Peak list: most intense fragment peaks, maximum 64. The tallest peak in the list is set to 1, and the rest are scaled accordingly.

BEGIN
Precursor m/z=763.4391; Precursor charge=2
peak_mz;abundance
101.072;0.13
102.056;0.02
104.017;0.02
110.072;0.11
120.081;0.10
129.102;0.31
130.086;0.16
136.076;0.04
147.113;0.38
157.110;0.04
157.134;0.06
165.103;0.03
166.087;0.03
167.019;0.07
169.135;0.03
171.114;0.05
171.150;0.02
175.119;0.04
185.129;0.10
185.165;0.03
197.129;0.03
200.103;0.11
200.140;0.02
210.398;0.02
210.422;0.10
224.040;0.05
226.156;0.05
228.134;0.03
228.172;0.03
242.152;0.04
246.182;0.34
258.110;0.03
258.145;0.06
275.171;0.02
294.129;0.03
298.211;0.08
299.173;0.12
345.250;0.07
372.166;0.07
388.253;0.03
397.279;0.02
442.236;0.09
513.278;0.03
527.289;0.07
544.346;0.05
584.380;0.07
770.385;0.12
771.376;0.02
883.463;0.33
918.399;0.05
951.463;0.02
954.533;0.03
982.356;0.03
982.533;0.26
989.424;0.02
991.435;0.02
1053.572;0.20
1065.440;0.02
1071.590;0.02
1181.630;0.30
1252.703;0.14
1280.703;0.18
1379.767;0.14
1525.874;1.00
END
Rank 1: RNLEAGEIVAQVVK
Est. probability: 99%
Not ruled out: none in contention
Mods: none
Theoretical neutral mass: 1524.8624 Da
Error: +0.8 ppm
Intensity explained: 75%
Protein match: Probable dual-specificity RNA methyltransferase RlmN (rlmN, O34617)
Residues the ladder does not order: R1-E4, A5-E7
Annotation: 101.072 -> Q immonium, 102.056 -> E immonium, 129.102 -> y1-H2O, 130.086 -> y1-NH3, 147.113 -> y1, 171.114 -> int(VA), 200.103 -> int(AQ), 200.140 -> int(NL-CO), 228.134 -> int(NL), 228.172 -> y2-H2O, 246.182 -> y2, 258.110 -> int(EAG), 299.173 -> int(VAQ), 345.250 -> y3, 442.236 -> b8²⁺, 513.278 -> b4, 527.289 -> b10²⁺, 544.346 -> y5, 770.385 -> b7, 883.463 -> b8, 954.533 -> a9, 982.533 -> b9, 1053.572 -> b10, 1181.630 -> b11, 1252.703 -> a12, 1280.703 -> b12, 1379.767 -> b13, 1525.874 -> precursor

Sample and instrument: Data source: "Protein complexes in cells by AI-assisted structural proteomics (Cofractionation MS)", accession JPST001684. Derived from Bacillus subtilis subsp. subtilis str. 168. Sample details: strain: 168. Cleavage enzyme: trypsin. MS instrument: Q Exactive.